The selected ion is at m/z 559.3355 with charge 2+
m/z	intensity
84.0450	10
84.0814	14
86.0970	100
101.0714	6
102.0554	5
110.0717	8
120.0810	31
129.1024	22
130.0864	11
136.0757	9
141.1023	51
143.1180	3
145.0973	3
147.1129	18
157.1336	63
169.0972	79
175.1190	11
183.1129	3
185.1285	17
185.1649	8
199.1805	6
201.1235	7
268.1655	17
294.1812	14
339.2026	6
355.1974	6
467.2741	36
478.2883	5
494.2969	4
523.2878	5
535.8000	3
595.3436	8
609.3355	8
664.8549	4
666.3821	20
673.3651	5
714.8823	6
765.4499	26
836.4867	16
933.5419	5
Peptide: AIPAVATTVFK
Confidence in the match: confident
Other contenders: none
Molecular formula: C53H88N12O14; Precursor mass error: +1.9 ppm; Intensity explained: 84%; Source protein: Molybdopterin molybdenumtransferase (moeA, B6EGN7); Protein positions: 335-345; Protein's organism: Aliivibrio salmonicida; Measured neutral mass: 1116.656 Da
Identified fragments:
84.0450	10	unassigned
84.0814	14	imm. K-NH3
86.0970	100	imm. L/I
101.0714	6	unassigned
102.0554	5	unassigned
110.0717	8	unassigned
120.0810	31	imm. F
129.1024	22	y1-H2O
130.0864	11	y1-NH3
136.0757	9	unassigned
141.1023	51	internal-PA-CO
143.1180	3	unassigned
145.0973	3	unassigned
147.1129	18	y1
157.1336	63	a2
169.0972	79	internal-PA
175.1190	11	unassigned
183.1129	3	internal-TV-H2O
185.1285	17	b2
185.1649	8	unassigned
199.1805	6	unassigned
201.1235	7	internal-TV
268.1655	17	internal-PAV
294.1812	14	y2
339.2026	6	internal-PAVA
355.1974	6	unassigned
467.2741	36	y9²⁺
478.2883	5	unassigned
494.2969	4	y4
523.2878	5	unassigned
535.8000	3	unassigned
595.3436	8	y5
609.3355	8	unassigned
664.8549	4	unassigned
666.3821	20	y6
673.3651	5	unassigned
714.8823	6	unassigned
765.4499	26	y7
836.4867	16	y8
933.5419	5	y9

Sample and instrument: The sample derives from Aliivibrio salmonicida LFI1238. The sample: strain: LFI1238; medium: minimal medium with 1% beta-chitin as sole carbon source; time: mid-exponential phase. Protein digestion was performed with trypsin. Setup: Q Exactive, HCD.